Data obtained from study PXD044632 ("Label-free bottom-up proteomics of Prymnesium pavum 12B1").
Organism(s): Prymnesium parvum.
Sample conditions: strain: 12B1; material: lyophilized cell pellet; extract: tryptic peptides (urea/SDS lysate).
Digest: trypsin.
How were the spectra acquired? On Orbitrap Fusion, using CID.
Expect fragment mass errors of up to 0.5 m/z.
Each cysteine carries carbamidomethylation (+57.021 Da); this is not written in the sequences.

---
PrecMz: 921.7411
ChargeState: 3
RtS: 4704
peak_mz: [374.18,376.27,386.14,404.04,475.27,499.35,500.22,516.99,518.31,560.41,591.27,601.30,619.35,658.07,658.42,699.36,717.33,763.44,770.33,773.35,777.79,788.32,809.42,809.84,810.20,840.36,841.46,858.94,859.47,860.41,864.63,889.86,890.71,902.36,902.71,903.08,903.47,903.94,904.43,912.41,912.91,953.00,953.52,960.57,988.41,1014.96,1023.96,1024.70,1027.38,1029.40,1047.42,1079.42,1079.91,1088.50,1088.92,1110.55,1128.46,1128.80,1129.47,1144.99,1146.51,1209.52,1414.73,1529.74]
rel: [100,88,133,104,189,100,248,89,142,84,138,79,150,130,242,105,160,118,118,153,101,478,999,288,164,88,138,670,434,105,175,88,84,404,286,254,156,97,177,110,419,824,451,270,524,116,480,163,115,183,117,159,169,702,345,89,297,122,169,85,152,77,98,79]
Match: TDEEIEAATSVPM[+15.9949]SELRDPEADDAR
Est. probability: 90%
Modifications: oxidation on M13; Chemical formula: C111H179N31O49S; Theoretical neutral mass: 2762.2189 Da; Precursor error: -6.3 ppm; Explained intensity: 52%; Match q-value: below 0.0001; Source protein: Cytochrome b-c1 complex subunit Rieske, mitochondrial (AB1Y20_000785, A0AB34KBF1); Protein positions: 137-161; Species: Prymnesium parvum; Residues whose order the peaks leave open: T1-E3, P12-D18, P19-R25
Marked peaks: {"773.35": "y7", "809.42": "y14²⁺", "858.94": "y15²⁺", "902.36": "y16²⁺", "953.00": "y17²⁺", "988.41": "y18²⁺", "1023.96": "y19²⁺", "1088.50": "y20²⁺", "1209.52": "y22²⁺", "475.27": "b4", "717.33": "b6", "788.32": "b7", "859.47": "b8", "960.57": "b9", "1047.42": "b10", "1146.51": "b11", "658.42": "y6-H2O", "699.36": "b6-H2O", "770.33": "b7-H2O", "841.46": "b8-H2O", "1144.99": "b21²⁺ or y21²⁺", "860.41": "b8 iso1"}